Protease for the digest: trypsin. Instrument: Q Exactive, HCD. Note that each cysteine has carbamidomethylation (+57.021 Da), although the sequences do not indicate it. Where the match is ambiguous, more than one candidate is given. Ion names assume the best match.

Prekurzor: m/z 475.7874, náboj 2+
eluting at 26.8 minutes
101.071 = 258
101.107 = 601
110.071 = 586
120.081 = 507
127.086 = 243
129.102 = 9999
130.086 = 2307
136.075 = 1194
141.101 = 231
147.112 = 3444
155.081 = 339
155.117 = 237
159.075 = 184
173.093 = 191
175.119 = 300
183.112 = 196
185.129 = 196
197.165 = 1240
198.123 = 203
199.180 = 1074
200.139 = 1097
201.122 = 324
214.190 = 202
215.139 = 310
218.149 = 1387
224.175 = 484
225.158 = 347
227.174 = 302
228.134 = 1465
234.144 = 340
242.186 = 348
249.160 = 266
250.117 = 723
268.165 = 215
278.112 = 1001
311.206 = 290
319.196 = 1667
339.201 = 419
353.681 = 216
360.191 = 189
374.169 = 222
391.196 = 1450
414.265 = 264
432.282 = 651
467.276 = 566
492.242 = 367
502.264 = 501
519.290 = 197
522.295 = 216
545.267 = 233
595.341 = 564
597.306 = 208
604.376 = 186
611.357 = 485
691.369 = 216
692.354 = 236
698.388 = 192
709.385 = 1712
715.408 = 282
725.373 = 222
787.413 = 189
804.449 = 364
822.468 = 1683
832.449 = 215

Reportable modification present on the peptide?
Nope.

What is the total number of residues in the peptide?
It has 8 residues.

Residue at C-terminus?
Residue: lysine (K).

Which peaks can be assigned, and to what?
147.112 = y1, 218.149 = y2, 319.196 = y3, 432.282 = y4, 595.341 = y5, 709.385 = y6, 822.468 = y7, 242.186 = b2, 519.290 = b4, 129.102 = y1-H2O, 130.086 = y1-NH3, 200.139 = y2-H2O, 201.122 = y2-NH3, 414.265 = y4-H2O, 691.369 = y6-H2O, 692.354 = y6-NH3, 224.175 = b2-H2O, 225.158 = b2-NH3, 339.201 = b3-NH3, 502.264 = b4-NH3, 715.408 = b6-H2O, 101.107 = a1, 214.190 = a2, 467.276 = precursor-NH3 2+, 155.081 = internal-TA-H2O, 173.093 = internal-TA, 215.139 = internal-LT, 228.134 = internal-LN, 250.117 = internal-NY-CO, 278.112 = internal-NY, 391.196 = internal-LNY, 492.242 = internal-NYLT, 136.075 = imm(Y)

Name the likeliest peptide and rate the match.
KLNYLTAK, 0.99

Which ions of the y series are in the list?
y1, y2, y3, y4, y5, y6 and y7.